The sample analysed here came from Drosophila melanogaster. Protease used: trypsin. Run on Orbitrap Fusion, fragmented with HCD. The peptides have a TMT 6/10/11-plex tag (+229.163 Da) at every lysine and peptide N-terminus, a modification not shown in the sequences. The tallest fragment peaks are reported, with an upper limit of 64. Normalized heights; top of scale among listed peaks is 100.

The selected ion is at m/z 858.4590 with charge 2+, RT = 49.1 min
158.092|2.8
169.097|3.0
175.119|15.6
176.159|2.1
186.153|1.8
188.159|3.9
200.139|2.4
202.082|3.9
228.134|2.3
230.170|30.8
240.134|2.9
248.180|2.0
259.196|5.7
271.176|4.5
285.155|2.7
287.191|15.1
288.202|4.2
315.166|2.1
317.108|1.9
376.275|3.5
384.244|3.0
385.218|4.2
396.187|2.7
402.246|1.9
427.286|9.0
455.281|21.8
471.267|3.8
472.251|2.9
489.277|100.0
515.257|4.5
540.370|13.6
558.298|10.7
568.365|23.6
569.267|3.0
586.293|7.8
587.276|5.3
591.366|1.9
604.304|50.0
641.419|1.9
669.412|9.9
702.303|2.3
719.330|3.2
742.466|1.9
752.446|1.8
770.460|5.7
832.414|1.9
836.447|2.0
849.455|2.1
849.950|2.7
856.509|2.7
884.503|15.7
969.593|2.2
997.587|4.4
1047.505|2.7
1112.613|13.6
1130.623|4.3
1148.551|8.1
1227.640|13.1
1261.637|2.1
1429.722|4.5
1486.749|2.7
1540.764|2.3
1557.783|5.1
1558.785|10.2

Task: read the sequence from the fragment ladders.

Precursor record: m/z 858.4590 | charge 2+ | neutral mass 1714.903 Da.

The y series goes from the C-terminus, and its starting value is water plus a proton (19.018):
y1 175.119: +156.101 = R
y2 288.202: +113.083 = L/I
y3 402.246: +114.044 = N
y4 489.277: +87.031 = S
y5 604.304: +115.027 = D
y6 719.330: +115.026 = D
y7 832.414: +113.084 = L/I
y9 1047.505: +215.091 = a gap that may be N + T, or Q + S (this step gives no order)
y10 1148.551: +101.046 = T
y11 1261.637: +113.086 = L/I
y13 1429.722: +168.085 = a gap that may be A + P (this step gives no order)
What is left from the last y ion to MH+: 286.19 = G with the terminal +229.16

b ladder, starting at 1.007 for a proton, read from the N-terminus:
b1 287.191: +286.184 = G with the terminal +229.16
b2 384.244: +97.053 = P
b3 455.281: +71.037 = A
b4 568.365: +113.084 = L/I
b5 669.412: +101.047 = T
b6 770.460: +101.048 = T
b7 884.503: +114.043 = N
b8 997.587: +113.084 = L/I
b9 1112.613: +115.026 = D
b10 1227.640: +115.027 = D

Result: GPAITTNIDDSNLR, 1714.905 Da (calculated). The masses do not tell L from I, so that choice is not read from the ladders.

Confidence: firm
Identified fragments: y1 = 175.119; y2 = 288.202; y3 = 402.246; y4 = 489.277; y5 = 604.304; y6 = 719.330; y7 = 832.414; y9 = 1047.505; y10 = 1148.551; y11 = 1261.637; y13 = 1429.722; b1 = 287.191; b2 = 384.244; b3 = 455.281; b4 = 568.365; b5 = 669.412; b6 = 770.460; b7 = 884.503; b8 = 997.587; b9 = 1112.613; b10 = 1227.640; y1-NH3 = 158.092; y2-NH3 = 271.176; y3-NH3 = 385.218; y4-H2O = 471.267; y4-NH3 = 472.251; y5-H2O = 586.293; y5-NH3 = 587.276; y6-NH3 = 702.303; b6-H2O = 752.446; a1 = 259.196; a3 = 427.286; a4 = 540.370; a5 = 641.419; a6 = 742.466; a7 = 856.509; a8 = 969.593; prec-H2O²⁺ = 849.455; prec-NH3²⁺ = 849.950; internal PA = 169.097; internal NI-CO = 200.139; internal SN = 202.082; internal NI = 228.134; internal SNL = 315.166; internal DSN = 317.108; whole tag = 230.170